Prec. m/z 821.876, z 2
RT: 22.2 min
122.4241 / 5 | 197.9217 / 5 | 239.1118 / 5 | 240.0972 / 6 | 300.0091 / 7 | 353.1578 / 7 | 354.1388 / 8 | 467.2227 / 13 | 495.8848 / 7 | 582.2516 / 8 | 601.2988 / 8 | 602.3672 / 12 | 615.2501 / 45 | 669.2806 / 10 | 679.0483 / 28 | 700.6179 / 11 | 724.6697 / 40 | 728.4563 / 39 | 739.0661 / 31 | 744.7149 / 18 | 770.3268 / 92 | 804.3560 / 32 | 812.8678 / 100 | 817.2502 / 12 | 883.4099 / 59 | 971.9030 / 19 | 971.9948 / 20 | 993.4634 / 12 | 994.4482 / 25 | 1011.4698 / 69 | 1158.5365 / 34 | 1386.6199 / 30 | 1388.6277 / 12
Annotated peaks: 467.2227 y3+, 582.2516 y4+, 669.2806 y5+, 770.3268 y6+, 883.4099 y7+, 1011.4698 y8+, 1158.5365 y9+, 1386.6199 y11+, 993.4634 y8-H2O+, 994.4482 y8-NH3+, 239.1118 b2-H2O+, 240.0972 b2-NH3+, 353.1578 b3-H2O+, 354.1388 b3-NH3+, 615.2501 b5-NH3+, 812.8678 p-H2O++
Likeliest peptide: QQNNFQITSDYER
P(correct): 99%
PTMs: none
Formula: C69H103N21O26
Share of listed intensity explained: 63%
Bonds covered: 8 of 12
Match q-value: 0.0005
Protein: Uncharacterized protein (SS50377_13697, V6LNY4)
Residues: 313-325
Observed mass: 1641.737 Da

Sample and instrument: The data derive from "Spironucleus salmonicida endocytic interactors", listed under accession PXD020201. The sample was taken from Spironucleus salmonicida. Sample conditions: extract: native anti-HA co-immunoprecipitation eluate. The peptides come from proteins digested with trypsin. The mass spectrometer was Orbitrap Fusion Lumos.